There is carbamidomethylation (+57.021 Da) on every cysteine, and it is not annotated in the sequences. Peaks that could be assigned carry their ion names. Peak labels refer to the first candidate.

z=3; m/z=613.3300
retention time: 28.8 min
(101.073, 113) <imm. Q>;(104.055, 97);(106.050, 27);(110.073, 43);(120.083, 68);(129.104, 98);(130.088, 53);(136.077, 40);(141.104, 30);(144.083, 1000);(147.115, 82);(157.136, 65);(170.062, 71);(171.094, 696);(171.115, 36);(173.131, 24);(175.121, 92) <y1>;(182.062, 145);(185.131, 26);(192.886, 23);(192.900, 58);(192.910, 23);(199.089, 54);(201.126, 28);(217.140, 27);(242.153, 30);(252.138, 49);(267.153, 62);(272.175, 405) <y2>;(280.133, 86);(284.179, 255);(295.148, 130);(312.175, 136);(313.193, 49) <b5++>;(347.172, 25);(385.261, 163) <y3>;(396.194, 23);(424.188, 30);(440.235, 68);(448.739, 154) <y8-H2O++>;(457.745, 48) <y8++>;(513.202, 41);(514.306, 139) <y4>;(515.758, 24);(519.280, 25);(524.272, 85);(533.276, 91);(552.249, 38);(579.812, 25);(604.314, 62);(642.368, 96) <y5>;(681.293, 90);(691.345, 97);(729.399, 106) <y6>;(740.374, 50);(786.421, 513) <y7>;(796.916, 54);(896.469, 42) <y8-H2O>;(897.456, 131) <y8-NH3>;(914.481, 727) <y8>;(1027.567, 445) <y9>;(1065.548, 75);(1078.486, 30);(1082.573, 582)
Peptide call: [Acetyl]-DVLVRWLQGSQELPR (99%)
Modified residues: acetylation on the N-terminus; Calculated mass: 1836.9846 Da; Mass error: -8.9 ppm; Intensity explained: 39%; Bond coverage: 10 of 14; Precursor neutral mass: 1836.968 Da; Stretches of unproven order: D1-R5

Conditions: The material is from Homo sapiens. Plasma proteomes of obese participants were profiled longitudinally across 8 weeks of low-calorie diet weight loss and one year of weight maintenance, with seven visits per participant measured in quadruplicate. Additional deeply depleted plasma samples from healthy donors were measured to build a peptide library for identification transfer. Conditions of this sample: material: blood plasma; clinical group: obesity; extract: undepleted plasma digest. Proteins were digested with trypsin. The experiment used HCD for fragmentation.